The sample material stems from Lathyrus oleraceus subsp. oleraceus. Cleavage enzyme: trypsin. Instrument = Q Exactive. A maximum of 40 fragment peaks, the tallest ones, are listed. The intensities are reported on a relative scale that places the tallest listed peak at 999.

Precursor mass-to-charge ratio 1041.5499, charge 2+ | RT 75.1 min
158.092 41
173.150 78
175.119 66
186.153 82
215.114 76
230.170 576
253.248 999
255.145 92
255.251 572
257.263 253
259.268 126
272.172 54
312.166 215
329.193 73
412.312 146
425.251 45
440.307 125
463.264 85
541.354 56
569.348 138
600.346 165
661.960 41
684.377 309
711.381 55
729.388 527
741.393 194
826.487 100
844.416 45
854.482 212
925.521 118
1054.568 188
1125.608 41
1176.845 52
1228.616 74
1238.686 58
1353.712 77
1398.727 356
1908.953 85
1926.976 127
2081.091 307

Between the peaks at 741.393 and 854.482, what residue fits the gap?
The observed gap, 113.089, agrees with the residue mass of leucine or isoleucine (L/I), 113.084.

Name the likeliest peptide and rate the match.
(tmt)-PLEDGLAEAIDEGTIGPR
Est. probability: 0.99

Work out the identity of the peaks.
y1-NH3 at 158.092, y1 at 175.119, intact tag at 230.170, y2-NH3 at 255.145, y2 at 272.172, y3-NH3 at 312.166, y3 at 329.193, a2 at 412.312, y4-NH3 at 425.251, b2 at 440.307, a3 at 541.354, b3 at 569.348, y6 at 600.346, b4 at 684.377, y7-H2O at 711.381, y7 at 729.388, b5 at 741.393, a6 at 826.487, y8 at 844.416, b6 at 854.482, b7 at 925.521, b8 at 1054.568, b9 at 1125.608, y12 at 1228.616, b10 at 1238.686, b11 at 1353.712, y14 at 1398.727

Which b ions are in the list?
b2, b3, b4, b5, b6, b7, b8, b9, b10 and b11.

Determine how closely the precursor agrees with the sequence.
The calculated value is m/z 1041.5495, and the resulting error is +0.4 ppm.